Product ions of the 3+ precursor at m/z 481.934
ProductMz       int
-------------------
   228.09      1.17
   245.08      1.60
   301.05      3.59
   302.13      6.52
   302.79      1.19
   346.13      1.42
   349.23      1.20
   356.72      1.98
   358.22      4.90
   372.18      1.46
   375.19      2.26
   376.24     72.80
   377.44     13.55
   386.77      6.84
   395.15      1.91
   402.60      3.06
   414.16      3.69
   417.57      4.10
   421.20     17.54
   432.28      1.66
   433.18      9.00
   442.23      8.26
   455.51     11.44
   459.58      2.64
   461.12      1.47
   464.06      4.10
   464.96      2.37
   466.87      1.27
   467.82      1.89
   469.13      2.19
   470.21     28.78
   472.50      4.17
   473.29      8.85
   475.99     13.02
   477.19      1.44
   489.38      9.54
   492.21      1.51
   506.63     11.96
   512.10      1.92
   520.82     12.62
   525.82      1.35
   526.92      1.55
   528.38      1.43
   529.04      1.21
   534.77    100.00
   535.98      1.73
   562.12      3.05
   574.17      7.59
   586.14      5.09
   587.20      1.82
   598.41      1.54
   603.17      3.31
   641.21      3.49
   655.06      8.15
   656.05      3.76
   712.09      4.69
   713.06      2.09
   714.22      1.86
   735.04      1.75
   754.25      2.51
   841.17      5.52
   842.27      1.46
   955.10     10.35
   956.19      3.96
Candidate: [+229.1629]-DFYGENIK[+229.1629]
Probability correct: 95%
Modifications: a TMT 6/10/11-plex tag on the N-terminus and a TMT 6/10/11-plex tag on K8
Elemental formula: C61[13C]8H104N12[15N]2O19
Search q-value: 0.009
Assigned peaks: 534.77 b7++; 376.24 y1; 421.20 b5++; 475.99 precursor-H2O+++; 955.10 b6; 489.38 y2; 655.06 b3; 302.13 y3++; 841.17 b5; 586.14 y3-NH3; 712.09 b4; 464.06 a2; 956.19 b6 iso1; 656.05 b3 iso1; 603.17 y3; 469.13 b6-H2O++; 713.06 b4 iso1; 587.20 y3-NH3 iso1; 842.27 b5 iso1

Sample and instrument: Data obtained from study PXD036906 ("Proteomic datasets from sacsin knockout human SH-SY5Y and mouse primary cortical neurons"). The sample comes from Mus musculus. Protease for the digest: trypsin. These are CID spectra. Fragment m/z values are accurate only to about 0.5.